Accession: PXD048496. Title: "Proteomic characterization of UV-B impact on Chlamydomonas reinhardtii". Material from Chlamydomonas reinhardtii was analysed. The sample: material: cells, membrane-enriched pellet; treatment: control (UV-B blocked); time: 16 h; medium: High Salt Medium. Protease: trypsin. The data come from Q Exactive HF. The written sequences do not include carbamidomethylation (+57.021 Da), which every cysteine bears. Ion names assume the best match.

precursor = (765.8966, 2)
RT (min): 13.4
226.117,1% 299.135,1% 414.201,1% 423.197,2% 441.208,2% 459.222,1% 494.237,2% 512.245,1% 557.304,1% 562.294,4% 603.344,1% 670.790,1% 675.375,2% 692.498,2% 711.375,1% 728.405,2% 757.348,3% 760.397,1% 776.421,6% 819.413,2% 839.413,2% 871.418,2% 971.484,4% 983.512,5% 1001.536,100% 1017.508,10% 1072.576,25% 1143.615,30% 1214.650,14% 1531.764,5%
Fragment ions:
  562.294 y6
  675.375 y7
  776.421 y8
  1001.536 y10
  1072.576 y11
  1143.615 y12
  1214.650 y13
  459.222 b6
  983.512 y10-H2O
  299.135 b4-H2O
  441.208 b6-H2O
  512.245 b7-H2O
  226.117 internal-PQ
Possible peptides:
1) GSTAAAAPQTLTASGAR - 90%
Monoisotopic mass: 1529.7798 Da; Precursor error: -0.7 ppm; Share of listed intensity explained: 81%; Bond coverage: 7 of 16; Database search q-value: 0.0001; Protein: RRM domain-containing protein (CHLRE_02g095101v5, A0A2K3E1R0); Protein positions: 445-461; Organism: Chlamydomonas reinhardtii